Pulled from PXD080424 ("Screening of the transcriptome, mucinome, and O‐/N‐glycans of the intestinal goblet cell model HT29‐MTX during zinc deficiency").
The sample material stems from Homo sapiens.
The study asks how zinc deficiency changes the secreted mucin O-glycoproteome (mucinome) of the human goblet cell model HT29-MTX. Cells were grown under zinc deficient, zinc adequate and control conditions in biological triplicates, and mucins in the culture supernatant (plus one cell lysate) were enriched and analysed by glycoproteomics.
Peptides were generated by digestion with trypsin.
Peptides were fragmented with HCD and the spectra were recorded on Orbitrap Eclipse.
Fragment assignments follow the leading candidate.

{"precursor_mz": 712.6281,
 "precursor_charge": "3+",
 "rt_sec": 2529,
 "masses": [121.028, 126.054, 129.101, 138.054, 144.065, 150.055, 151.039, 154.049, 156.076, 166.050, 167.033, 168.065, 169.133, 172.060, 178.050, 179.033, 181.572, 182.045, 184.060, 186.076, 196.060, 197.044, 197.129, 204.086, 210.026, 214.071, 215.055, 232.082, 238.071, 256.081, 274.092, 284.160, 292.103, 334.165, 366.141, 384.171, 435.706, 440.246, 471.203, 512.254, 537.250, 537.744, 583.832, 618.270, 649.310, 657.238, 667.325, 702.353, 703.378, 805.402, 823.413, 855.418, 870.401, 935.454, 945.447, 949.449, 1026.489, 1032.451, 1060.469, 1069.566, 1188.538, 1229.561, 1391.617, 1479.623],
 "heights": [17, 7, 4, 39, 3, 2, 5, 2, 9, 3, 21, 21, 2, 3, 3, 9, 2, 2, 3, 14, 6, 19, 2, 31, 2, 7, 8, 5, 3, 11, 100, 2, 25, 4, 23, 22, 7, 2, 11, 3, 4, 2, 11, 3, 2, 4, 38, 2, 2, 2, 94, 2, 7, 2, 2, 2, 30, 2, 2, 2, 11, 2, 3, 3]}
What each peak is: {"156.08": "y1", "384.17": "y3", "471.20": "y4", "667.33": "y6", "334.17": "y6^2+", "440.25": "b5", "649.31": "y6-H2O", "129.10": "a2", "138.05": "HexNAc fragment oxonium", "144.07": "HexNAc fragment oxonium", "168.07": "HexNAc-2H2O oxonium", "186.08": "HexNAc-H2O oxonium", "204.09": "HexNAc oxonium", "274.09": "NeuAc-H2O oxonium", "292.10": "NeuAc oxonium", "366.14": "HexHexNAc oxonium", "657.24": "HexHexNAcNeuAc oxonium", "823.41": "Y0", "1026.49": "Y1", "169.13": "internal VP-CO", "197.13": "internal VP", "284.16": "internal PVS", "512.25": "internal PVSPM"}
Peptide: GVPVS[+1312.4552]PMH
Match probability: 90%
Calculated monoisotopic mass: 2134.8610 Da
Explained intensity: 70%
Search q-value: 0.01
Protein: Mucin-5AC (MUC5AC, P98088)
Protein's organism: Homo sapiens
Order taken from the database: G1-V2, P3-V4, P6-M7